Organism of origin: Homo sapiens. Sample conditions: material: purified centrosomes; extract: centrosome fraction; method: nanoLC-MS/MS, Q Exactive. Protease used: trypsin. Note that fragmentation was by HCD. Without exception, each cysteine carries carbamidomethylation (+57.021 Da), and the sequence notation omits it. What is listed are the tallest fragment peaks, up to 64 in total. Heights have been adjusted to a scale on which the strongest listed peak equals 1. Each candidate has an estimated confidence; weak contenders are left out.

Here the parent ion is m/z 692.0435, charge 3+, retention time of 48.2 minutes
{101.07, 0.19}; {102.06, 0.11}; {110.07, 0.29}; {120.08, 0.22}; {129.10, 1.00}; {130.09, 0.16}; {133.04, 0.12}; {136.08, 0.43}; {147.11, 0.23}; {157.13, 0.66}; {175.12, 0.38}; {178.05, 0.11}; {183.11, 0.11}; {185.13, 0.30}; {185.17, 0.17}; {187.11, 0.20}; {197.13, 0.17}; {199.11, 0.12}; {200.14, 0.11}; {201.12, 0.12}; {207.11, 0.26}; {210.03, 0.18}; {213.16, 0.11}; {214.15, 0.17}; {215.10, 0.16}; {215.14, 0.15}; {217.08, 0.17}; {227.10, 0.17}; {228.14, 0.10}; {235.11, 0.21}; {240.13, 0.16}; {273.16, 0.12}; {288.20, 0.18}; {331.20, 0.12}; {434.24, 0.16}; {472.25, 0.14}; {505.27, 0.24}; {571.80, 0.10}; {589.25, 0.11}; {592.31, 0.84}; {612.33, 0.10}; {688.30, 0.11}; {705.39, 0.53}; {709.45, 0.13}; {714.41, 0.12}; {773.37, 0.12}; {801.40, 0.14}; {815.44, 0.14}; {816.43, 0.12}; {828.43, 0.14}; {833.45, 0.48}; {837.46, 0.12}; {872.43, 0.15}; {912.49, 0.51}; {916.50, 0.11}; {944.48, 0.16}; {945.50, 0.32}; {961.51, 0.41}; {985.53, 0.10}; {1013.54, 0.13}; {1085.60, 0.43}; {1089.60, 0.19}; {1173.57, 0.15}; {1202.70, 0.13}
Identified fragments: [(592.31, "y6"), (157.13, "a2"), (705.39, "y7"), (833.45, "y8"), (961.51, "y9"), (175.12, "y1"), (945.50, "y17++"), (185.13, "b2"), (505.27, "y5"), (187.11, "int DV-CO"), (101.07, "Imm-Q"), (1089.60, "y10"), (185.17, "int VL-CO"), (217.08, "int SE"), (944.48, "y9-NH3"), (434.24, "y4"), (215.10, "int DV"), (872.43, "b8"), (472.25, "y9-H2O++"), (815.44, "y8-H2O"), (1202.70, "y11"), (201.12, "int LS"), (816.43, "y8-NH3"), (837.46, "y15++"), (773.37, "b7"), (102.06, "Imm-E"), (213.16, "int VL"), (183.11, "int LS-H2O"), (985.53, "b9"), (612.33, "b11-H2O++")]
Suggested sequence: ALSEEKDVLKQQLSAATSR
P(correct): 99%
Modifications: none; Formula: C87H152N26O32; Monoisotopic mass: 2073.1066 Da; Share of listed intensity explained: 51%; Protein: Centrosomal protein of 55 kDa (CEP55, Q53EZ4); Organism: Homo sapiens; Precursor neutral mass: 2073.109 Da; Order not shown by the fragments: A1-L2, S3-E4, E5-D7, A16-S18